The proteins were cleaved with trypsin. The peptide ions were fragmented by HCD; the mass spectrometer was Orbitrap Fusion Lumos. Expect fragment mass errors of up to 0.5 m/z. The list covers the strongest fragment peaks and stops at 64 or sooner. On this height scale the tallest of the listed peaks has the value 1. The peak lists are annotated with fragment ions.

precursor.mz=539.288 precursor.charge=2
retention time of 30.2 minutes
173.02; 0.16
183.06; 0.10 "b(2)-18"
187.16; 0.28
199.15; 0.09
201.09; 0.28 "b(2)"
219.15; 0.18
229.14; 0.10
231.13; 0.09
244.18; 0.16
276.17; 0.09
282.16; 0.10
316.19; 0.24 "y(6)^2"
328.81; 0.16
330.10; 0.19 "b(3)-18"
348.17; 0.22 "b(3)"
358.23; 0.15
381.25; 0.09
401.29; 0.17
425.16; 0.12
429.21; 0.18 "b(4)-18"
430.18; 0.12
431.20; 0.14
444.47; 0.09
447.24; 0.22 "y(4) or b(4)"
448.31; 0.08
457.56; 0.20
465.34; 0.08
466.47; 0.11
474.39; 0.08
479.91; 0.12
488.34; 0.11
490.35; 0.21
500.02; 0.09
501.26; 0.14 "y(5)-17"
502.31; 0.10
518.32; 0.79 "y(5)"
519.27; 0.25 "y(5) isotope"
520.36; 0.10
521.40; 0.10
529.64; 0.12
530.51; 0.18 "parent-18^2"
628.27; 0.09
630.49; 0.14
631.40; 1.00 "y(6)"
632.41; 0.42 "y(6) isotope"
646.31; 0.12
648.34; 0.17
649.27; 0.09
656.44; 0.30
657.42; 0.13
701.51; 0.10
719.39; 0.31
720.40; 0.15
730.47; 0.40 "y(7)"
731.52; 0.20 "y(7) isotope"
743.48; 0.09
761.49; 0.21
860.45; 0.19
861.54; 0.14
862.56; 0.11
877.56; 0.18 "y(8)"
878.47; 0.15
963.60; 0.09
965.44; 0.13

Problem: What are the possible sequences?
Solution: EAFVIAQSGR (prob. 99%)

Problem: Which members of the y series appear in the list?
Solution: y5, y6, y7 and y8.

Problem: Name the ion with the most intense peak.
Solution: m/z 631.40 is assigned as y(6), that is, the last 6 residues (IAQSGR), charge 1+.